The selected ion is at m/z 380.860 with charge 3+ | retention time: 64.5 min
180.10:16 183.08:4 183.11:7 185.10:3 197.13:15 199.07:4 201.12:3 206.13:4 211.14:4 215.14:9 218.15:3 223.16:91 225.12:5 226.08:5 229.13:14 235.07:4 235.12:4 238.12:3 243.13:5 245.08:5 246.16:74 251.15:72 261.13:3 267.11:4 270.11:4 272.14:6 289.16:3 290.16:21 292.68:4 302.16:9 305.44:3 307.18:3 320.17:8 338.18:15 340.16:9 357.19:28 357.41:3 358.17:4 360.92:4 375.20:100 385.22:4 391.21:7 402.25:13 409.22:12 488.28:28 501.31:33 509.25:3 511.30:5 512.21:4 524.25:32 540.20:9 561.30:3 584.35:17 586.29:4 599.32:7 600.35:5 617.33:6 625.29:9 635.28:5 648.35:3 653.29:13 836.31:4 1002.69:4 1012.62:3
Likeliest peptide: HISADELEAR
Probability correct: 99%
Next best: none found
Elemental formula: C47H77N15O18; Share of listed intensity explained: 68%; Cleavages seen: 7 of 9; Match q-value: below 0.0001; Taxon: Chlorobaculum tepidum; Neutral mass: 1139.558 Da; Residues the ladder does not order: H1-I2, A9-R10
Fragment assignments: 375.20 -> y3, 223.16 -> a2, 246.16 -> y2, 251.15 -> b2, 524.25 -> b5, 357.19 -> y3-H2O, 488.28 -> y4, 338.18 -> b3, 229.13 -> y2-NH3, 653.29 -> b6, 409.22 -> b4, 215.14 -> internal EL-CO, 625.29 -> a6, 320.17 -> b3-H2O, 391.21 -> b4-H2O, 599.32 -> y5-H2O, 183.11 -> internal IS-H2O, 617.33 -> y5, 243.13 -> internal EL, 245.08 -> internal DE, 635.28 -> b6-H2O, 225.12 -> internal EL-H2O, 358.17 -> y3-NH3, 201.12 -> internal IS

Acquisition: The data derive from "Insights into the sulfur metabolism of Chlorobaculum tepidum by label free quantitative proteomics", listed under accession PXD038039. Source organism: Chlorobaculum tepidum TLS. Conditions of this sample: material: whole cell lysate; time: 40 hours post incubation. Digestion protease: trypsin. Method used for fragmentation: HCD.